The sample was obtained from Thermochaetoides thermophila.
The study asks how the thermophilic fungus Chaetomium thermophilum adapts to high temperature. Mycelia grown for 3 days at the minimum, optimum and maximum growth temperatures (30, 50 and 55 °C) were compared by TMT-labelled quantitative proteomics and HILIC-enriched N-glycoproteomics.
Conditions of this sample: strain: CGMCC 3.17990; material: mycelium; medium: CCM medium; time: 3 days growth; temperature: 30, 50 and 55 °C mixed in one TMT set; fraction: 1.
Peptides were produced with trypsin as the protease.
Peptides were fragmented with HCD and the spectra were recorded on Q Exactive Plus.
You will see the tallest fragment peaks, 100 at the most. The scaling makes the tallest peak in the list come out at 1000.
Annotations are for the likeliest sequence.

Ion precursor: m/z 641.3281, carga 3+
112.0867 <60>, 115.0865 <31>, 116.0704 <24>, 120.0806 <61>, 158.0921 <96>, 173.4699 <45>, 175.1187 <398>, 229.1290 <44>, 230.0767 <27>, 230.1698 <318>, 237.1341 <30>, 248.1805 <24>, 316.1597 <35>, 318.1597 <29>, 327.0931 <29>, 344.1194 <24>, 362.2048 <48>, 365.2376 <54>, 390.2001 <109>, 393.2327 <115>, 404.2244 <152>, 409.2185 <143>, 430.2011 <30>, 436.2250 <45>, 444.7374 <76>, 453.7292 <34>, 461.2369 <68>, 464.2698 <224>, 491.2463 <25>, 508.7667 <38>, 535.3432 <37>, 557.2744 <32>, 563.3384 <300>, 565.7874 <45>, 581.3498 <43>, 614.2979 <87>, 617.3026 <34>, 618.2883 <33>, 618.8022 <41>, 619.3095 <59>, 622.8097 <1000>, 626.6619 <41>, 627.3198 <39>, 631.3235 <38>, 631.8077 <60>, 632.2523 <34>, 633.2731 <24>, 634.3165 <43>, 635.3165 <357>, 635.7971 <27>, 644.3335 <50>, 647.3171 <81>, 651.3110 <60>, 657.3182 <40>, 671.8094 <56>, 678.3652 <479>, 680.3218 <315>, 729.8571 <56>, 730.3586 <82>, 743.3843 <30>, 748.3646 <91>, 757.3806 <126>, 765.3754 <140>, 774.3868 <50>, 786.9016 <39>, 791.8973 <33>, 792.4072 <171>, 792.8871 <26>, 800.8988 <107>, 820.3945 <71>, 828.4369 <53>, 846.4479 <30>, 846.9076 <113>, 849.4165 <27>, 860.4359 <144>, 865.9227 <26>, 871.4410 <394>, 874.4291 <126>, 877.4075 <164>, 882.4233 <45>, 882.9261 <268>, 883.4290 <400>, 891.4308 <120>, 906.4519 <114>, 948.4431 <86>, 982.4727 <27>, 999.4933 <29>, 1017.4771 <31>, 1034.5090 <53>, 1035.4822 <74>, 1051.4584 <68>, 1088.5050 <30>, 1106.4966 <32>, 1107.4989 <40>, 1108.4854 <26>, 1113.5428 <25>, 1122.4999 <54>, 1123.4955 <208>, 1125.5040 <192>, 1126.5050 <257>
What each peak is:
175.1187: y1
409.2185: y3
635.3165: y5
318.1597: y5++
444.7374: y7++
508.7667: y8++
565.7874: y9++
622.8097: y10++
680.3218: y11++
729.8571: y12++
765.3754: y13++
393.2327: b1
464.2698: b2
563.3384: b3
678.3652: b4
792.4072: b5
906.4519: b6
1034.5090: b7
644.3335: b9++
757.3806: b11++
800.8988: b12++
874.4291: b13++
158.0921: y1-NH3
617.3026: y5-H2O
618.2883: y5-NH3
871.4410: y7-NH3
436.2250: y7-NH3++
999.4933: y8-NH3
557.2744: y9-NH3++
614.2979: y10-NH3++
671.8094: y11-NH3++
1017.4771: b7-NH3
1113.5428: b8-H2O
791.8973: b12-H2O++
865.9227: b13-NH3++
365.2376: a1
535.3432: a3
230.0767: N[Deamidated]N internal
344.1194: N[Deamidated]NN internal
112.0867: imm. R-NH3
120.0806: imm. F
230.1698: cleaved tag
730.3586: y12++ isotope
Leading candidate: [TMT6plex]-YAVN[Deamidated]NNQPRPESFR
Assignment confidence: 0.99
Alternatives: none in contention
Modifications: a TMT 6/10/11-plex tag on the N-terminus and deamidation on N4; Elemental formula: C81[13C]4H129N24[15N]O26; Precursor mass error: -1.1 ppm; Explained intensity: 59%; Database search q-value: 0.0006; Protein: Trehalase (CTHT_0056580, G0SCB0); Position in protein: 284-297; Taxon: Chaetomium thermophilum; Neutral mass: 1920.962 Da; Order not shown by the fragments: P8-R9, P10-E11